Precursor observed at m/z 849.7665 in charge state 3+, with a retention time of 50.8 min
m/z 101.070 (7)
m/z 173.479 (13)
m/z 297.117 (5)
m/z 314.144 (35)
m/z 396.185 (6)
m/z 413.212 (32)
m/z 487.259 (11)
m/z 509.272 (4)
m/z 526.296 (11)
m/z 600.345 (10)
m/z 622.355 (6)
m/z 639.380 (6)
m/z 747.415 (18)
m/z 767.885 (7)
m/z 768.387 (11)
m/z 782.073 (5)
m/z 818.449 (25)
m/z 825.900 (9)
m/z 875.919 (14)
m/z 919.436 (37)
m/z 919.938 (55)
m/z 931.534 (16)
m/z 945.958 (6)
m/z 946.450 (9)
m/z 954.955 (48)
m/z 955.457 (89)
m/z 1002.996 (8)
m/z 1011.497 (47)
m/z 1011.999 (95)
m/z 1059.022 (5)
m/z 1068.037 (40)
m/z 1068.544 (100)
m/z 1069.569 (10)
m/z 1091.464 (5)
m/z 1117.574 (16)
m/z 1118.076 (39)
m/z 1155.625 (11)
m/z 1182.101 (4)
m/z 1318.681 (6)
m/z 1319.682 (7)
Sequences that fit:
#1 NAQVILASTDSEYSHLAFINTPR (confidence 99%)
Chemical formula: C112H175N31O37; Error: +0.5 ppm; Intensity explained: 83%; Protein match: thioredoxin-dependent peroxiredoxin (tpx1, B6K010); Order not fixed by the main ion series: N1-Q3, T9-D10, S11-E12, S14-H15, N20-R23
Fragment ions: 101.070: immonium Q, 297.117: b3-NH3, 314.144: b3, 396.185: b4-NH3, 413.212: b4, 487.259: y4, 509.272: b5-NH3, 526.296: b5, 600.345: y5, 622.355: b6-NH3, 639.380: b6, 747.415: y6, 767.885: y13 2+, 768.387: y13 2+ 13C, 818.449: y7, 875.919: y15 2+, 919.436: y16 2+, 919.938: y16 2+ 13C, 931.534: y8, 945.958: y17-H2O 2+, 946.450: y17-NH3 2+, 954.955: y17 2+, 955.457: y17 2+ 13C, 1011.497: y18 2+, 1011.999: y18 2+ 13C, 1059.022: y19-H2O 2+, 1068.037: y19 2+, 1117.574: y20 2+, 1118.076: y20 2+ 13C, 1155.625: y10, 1318.681: y11, 1319.682: y11 13C

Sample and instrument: The origin of the sample is Schizosaccharomyces japonicus. The sample: material: vegetative cells; genotype: Pab2-TurboID fusion; treatment: bait: Pab2-TurboID proximity labeling; extract: streptavidin enrichment of biotinylated proteins. Protein cleavage by trypsin. Fragmentation by HCD; spectra measured on Orbitrap Fusion.